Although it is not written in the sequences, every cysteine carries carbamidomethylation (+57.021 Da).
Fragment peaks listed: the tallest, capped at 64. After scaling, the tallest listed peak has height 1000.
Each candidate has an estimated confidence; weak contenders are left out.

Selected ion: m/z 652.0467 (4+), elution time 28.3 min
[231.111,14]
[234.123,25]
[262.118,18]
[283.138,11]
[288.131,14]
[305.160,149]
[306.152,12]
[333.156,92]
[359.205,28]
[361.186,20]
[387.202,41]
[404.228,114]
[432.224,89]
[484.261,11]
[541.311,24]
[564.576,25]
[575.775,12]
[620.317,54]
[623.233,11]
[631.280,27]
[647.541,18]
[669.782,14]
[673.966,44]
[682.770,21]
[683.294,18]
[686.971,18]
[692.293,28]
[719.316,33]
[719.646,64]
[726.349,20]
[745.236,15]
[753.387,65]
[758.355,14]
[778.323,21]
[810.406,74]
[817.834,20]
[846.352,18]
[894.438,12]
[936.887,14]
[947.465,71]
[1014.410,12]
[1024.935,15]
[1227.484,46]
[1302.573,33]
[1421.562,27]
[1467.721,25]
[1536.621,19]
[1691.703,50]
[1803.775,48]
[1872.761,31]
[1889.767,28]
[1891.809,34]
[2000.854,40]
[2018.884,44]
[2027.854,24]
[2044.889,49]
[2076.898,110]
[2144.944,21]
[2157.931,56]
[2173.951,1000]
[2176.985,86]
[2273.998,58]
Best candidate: AGGFVPGGASLHNCMSDHGPDVASHK (highly likely)
Chemical formula: C109H165N35O36S2; Mass error: -0.8 ppm; Backbone bonds with an ion: 10 of 25; Neutral mass: 2604.158 Da
Assigned peaks: 541.311: y5 | 753.387: y7 | 810.406: y8 | 947.465: y9 | 1691.703: y15 | 846.352: y15^2+ | 564.576: y15^3+ | 1891.809: y17 | 631.280: y17^3+ | 673.966: y19^3+ | 2076.898: y20 | 2173.951: y21 | 758.355: y22^3+ | 333.156: b4 | 432.224: b5 | 1536.621: y14-H2O | 305.160: a4 | 404.228: a5 | 647.541: p-H2O^4+ | 262.118: internal GGF | 283.138: internal PGGA | 361.186: internal GGFV

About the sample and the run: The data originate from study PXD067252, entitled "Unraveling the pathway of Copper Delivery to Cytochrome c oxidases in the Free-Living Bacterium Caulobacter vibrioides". Sampled organism(s): Caulobacter vibrioides NA1000. Sample details: strain: NA1000; material: whole cells. Digestion of the proteins employed trypsin. The spectra were recorded on timsTOF Pro.